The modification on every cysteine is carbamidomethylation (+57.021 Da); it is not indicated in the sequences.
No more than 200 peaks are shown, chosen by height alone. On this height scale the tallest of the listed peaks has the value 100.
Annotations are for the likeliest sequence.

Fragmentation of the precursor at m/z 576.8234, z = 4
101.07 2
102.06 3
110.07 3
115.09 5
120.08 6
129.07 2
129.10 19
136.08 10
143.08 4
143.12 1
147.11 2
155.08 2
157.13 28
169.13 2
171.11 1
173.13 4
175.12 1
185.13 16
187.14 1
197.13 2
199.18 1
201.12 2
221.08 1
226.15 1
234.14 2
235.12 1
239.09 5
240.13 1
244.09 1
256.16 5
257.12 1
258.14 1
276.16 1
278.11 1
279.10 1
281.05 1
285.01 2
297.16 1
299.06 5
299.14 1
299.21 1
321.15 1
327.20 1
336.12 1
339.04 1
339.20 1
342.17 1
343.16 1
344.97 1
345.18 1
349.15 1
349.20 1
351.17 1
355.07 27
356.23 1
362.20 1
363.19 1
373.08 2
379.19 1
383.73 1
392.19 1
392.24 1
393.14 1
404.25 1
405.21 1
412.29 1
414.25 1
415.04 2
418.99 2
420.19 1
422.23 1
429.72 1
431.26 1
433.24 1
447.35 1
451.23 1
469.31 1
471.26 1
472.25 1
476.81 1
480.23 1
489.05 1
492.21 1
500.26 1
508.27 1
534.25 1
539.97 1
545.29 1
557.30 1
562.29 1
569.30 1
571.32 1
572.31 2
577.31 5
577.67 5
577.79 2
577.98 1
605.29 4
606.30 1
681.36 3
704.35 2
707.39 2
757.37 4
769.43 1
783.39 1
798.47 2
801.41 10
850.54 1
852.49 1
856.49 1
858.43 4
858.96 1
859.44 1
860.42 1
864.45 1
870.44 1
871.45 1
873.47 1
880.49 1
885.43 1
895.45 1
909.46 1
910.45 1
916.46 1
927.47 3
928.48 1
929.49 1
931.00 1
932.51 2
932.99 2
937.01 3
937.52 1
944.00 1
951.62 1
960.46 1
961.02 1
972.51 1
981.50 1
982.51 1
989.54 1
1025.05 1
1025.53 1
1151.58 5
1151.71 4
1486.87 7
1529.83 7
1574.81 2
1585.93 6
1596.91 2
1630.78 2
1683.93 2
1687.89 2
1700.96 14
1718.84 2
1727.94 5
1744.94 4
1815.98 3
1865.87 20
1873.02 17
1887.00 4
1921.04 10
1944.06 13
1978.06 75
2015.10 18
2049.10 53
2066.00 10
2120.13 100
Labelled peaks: 2120.13 is y20, 1978.06 is y18, 2049.10 is y19, 157.13 is a2, 185.13 is b2, 1700.96 is y15, 1921.04 is y17, 136.08 is immonium Y, 1486.87 is y13, 1585.93 is y14, 115.09 is internal AA-CO, 256.16 is b3, 143.08 is internal AA, 102.06 is immonium E, 234.14 is y2, 101.07 is internal AG-CO, 1683.93 is y15-NH3, 707.39 is y20+++, 932.51 is y16++, 129.07 is internal AG, 393.14 is internal GGYD, 171.11 is internal LG, 143.12 is internal LG-CO, 240.13 is internal EK-H2O, 1025.05 is y19++, 257.12 is internal AAGG, 336.12 is internal GYD, 327.20 is b4, 258.14 is internal EK, 278.11 is internal GGY, 279.10 is internal YD, 349.15 is internal AGGY, 404.25 is y4, 961.02 is y17++, 989.54 is y18++, 299.21 is a4, 412.29 is internal IKLG
Leading candidate: ALAAGGYDVEKNNSRIKLGLKS [highly likely, 90%]
Mods: none | Matched intensity: 54% | Bond coverage: 10 of 21 | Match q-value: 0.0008 | Residues the ladder does not order: A1-L2, E10-L18, G19-L20, K21-S22

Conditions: The sample was sourced from Mus musculus. The peptides under study were measured in the absence of a protease digestion step. Instrument of acquisition: Q Exactive.